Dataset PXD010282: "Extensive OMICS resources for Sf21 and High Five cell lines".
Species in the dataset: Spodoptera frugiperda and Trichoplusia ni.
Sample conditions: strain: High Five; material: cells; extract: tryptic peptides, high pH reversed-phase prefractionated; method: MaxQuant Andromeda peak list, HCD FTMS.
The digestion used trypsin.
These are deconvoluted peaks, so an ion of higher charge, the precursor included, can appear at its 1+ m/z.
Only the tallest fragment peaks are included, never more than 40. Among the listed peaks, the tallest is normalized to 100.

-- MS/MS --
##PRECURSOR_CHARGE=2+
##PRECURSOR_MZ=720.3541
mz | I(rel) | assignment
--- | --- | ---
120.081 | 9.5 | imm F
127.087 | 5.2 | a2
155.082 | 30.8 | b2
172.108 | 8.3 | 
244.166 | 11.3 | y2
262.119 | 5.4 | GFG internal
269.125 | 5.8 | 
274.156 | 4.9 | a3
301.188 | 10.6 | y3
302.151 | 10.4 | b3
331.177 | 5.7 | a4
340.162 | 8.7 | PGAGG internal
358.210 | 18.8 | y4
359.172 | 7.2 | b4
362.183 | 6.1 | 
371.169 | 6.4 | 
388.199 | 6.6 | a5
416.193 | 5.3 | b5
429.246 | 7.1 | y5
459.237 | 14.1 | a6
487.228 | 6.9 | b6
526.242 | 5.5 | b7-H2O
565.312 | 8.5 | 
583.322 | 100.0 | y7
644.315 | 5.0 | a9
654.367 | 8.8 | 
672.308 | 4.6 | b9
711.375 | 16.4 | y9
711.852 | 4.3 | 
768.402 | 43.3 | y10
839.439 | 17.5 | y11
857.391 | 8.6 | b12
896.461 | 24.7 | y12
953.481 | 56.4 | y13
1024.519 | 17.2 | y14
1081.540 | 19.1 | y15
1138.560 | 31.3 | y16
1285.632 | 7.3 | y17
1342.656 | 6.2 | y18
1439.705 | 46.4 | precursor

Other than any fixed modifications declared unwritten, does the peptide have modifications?
No.

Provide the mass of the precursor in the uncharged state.
The m/z less the proton mass (1.00728), all multiplied by 2, is 1438.694 Da.

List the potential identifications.
PGFGGAGGAGGAPGAGGPK, 0.99

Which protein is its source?
STI1 domain-containing protein (LOC113497270, A0A7E5VWR0, Trichoplusia ni), residues 369 to 387.

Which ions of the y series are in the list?
y2, y3, y4, y5, y7, y9, y10, y11, y12, y13, y14, y15, y16, y17 and y18.